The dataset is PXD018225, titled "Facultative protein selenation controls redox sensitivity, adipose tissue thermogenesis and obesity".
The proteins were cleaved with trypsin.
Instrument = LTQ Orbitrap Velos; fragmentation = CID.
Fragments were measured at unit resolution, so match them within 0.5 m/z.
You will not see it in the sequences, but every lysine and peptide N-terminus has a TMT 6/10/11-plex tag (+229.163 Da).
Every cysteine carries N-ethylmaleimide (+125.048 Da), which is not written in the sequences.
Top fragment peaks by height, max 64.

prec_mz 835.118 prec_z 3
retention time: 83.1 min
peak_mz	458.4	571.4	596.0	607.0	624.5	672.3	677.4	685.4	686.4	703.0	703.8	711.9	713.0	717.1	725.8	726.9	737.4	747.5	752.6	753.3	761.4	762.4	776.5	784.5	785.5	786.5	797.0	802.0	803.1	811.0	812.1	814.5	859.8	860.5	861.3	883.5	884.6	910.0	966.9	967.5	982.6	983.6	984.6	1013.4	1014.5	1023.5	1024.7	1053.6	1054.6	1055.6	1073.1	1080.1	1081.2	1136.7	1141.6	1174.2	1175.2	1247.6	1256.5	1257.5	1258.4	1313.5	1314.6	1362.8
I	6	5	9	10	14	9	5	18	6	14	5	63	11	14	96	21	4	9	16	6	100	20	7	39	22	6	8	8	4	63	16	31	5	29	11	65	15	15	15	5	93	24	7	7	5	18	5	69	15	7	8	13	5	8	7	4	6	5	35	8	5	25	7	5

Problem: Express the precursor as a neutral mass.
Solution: Subtract 1.00728 from the m/z and multiply the result by 3: 2502.332 Da.

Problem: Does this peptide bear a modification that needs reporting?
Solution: None.

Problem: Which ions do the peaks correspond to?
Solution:
458.4	y4
571.4	y5 +I
685.4	y6 +N
784.5	y7 +V
883.5	y8 +V
982.6	y9 +V
1053.6	y10 +A
596.0	y11²⁺ +H
1247.6	y12 +G
624.5	y12²⁺
1362.8	y13 +D
1073.1	y19²⁺
672.3	b4
1013.4	b6 +LC
1141.6	b7 +Q
1256.5	b8 +D
1313.5	b9 +G
725.8	b10²⁺ +H
761.4	b11²⁺ +A
811.0	b12²⁺ +V
910.0	b14²⁺ +VV
966.9	b15²⁺ +N
1023.5	b16²⁺ +I
1080.1	b17²⁺ +L
1136.7	b18²⁺ +I
686.4	y6 M+1
884.6	y8 M+1
983.6	y9 M+1
1054.6	y10 M+1
1257.5	b8 M+1
1314.6	b9 M+1

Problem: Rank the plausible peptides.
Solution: EGQQLCQDGHAVVVNILIGR, very strong